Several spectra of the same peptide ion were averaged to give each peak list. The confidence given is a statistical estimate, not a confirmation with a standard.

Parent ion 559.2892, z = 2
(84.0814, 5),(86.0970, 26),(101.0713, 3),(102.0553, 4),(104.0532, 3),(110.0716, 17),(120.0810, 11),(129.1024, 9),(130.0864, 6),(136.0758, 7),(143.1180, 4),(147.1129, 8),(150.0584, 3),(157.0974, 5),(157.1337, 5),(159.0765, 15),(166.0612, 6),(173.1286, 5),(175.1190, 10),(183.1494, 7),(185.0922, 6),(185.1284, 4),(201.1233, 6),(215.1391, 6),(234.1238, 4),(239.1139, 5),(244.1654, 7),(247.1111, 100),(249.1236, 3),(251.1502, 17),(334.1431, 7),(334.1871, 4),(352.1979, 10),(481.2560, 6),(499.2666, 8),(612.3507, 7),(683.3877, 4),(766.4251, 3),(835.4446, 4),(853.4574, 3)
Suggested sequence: IHTFIATSPM - 99%
PTMs: none | Chemical formula: C51H80N12O14S | Explained intensity: 69% | Bond coverage: 8 of 9 | Source protein: 2-isopropylmalate synthase (leuA, P09151) | Location: 96-105 | Species: Escherichia coli | Order not fixed by the main ion series: I1-H2
Matched peaks:
247.1111	y2
86.0970	immonium L/I
251.1502	b2
110.0716	immonium H
120.0810	immonium F
352.1979	b3
499.2666	b4
612.3507	b5
334.1431	y3
185.0922	internal SP
481.2560	b4-H2O
239.1139	internal HT
157.1337	internal IA-CO
157.0974	internal SP-CO
683.3877	b6
334.1871	b3-H2O
185.1284	internal IA
249.1236	internal TF
766.4251	b7-H2O
853.4574	b8-H2O
104.0532	immonium M
150.0584	y1

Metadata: Material from Escherichia coli was analysed. How were the ions fragmented? By HCD.